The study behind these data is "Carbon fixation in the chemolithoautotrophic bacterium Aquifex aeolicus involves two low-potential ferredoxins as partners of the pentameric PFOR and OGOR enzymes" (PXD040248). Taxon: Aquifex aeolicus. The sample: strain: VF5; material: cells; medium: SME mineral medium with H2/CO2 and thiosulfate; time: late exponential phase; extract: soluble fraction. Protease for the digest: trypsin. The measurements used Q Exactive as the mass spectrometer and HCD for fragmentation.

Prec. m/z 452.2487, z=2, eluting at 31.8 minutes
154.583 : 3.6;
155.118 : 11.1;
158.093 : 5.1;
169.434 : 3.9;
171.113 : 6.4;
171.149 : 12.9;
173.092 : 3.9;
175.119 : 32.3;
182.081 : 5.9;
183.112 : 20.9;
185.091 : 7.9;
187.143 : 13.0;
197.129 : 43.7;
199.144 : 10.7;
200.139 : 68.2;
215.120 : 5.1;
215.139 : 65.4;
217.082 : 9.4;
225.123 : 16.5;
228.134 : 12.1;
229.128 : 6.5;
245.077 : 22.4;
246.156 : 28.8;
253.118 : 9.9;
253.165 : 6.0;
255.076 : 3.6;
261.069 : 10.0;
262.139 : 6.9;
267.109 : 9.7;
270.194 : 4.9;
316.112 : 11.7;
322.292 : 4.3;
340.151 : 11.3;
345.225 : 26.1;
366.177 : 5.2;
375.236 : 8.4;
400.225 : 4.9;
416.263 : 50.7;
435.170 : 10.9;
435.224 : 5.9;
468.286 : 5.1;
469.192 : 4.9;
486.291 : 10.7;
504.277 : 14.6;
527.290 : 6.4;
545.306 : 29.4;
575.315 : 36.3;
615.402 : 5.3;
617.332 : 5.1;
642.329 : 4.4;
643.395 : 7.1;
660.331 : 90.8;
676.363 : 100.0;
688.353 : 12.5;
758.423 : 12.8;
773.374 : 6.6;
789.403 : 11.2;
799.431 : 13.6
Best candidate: NLTAETVR - 99%
Mods: none | Molecular formula: C37H66N12O14 | Monoisotopic mass: 902.4821 Da | Error: +0.8 ppm | Share of listed intensity explained: 28% | Bonds covered: 5 of 7 | From protein: Thiol:disulfide interchange protein (dsbC, O67863) | Protein positions: 85-92 | Species: Aquifex aeolicus | Neutral mass: 902.483 Da | Order not shown by the fragments: N1-L2, T6-V7
Fragment annotation: y1 (175.119), y3 (375.236), y4 (504.277), y5 (575.315), y6 (676.363), b2 (228.134), y1-NH3 (158.093), a2 (200.139)
Likely co-fragmented peptide: EIDEAVAR, charge 2, m/z 451.73; its peaks: y2 (246.156), y3 (345.225), y4 (416.263), y5 (545.306), y6 (660.331)